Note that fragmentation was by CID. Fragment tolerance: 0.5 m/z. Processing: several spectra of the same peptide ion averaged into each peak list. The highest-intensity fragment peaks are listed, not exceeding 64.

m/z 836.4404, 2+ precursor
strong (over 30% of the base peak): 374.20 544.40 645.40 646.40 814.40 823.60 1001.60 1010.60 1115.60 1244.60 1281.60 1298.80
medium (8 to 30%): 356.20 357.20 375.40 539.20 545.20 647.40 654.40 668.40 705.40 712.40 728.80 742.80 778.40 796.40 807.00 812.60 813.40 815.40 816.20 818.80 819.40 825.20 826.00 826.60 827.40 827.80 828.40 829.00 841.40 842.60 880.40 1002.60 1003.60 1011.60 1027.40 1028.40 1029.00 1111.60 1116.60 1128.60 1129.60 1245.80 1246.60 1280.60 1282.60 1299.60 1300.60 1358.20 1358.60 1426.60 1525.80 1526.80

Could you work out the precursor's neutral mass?
It comes to 1670.866 Da, via (m/z − 1.00728) × 2.

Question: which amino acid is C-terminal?
The residue is lysine (K).

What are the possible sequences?
1. GASVIENC[Carbamidomethyl]PVTGIQVK - confident

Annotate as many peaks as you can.
645.40 = y6 | 814.40 = b8-NH3 | 1001.60 = y9 | 646.40 = y6 isotope | 544.40 = y5 | 1115.60 = y10 | 1244.60 = y11 | 1298.80 = b13 | 374.20 = y3 | 1281.60 = b13-NH3 | 1280.60 = b13-H2O | 356.20 = y3-H2O | 813.40 = b8-H2O | 1027.40 = b10 | 1128.60 = b11 | 1002.60 = y9 isotope | 1116.60 = y10 isotope | 815.40 = b8-NH3 isotope | 1129.60 = b11 isotope | 1282.60 = b13-NH3 isotope | 841.40 = y8 | 654.40 = b7-NH3 | 1111.60 = b11-NH3 | 1525.80 = b15 | 539.20 = b6-H2O | 1426.60 = b14

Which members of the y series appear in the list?
y3, y5, y6, y8, y9, y10 and y11.

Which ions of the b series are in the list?
b10, b11, b13, b14 and b15.

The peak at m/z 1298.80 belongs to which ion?
That peak, m/z 1298.80, is b13: the first 13 residues (GASVIENCPVTGI), charge 1+.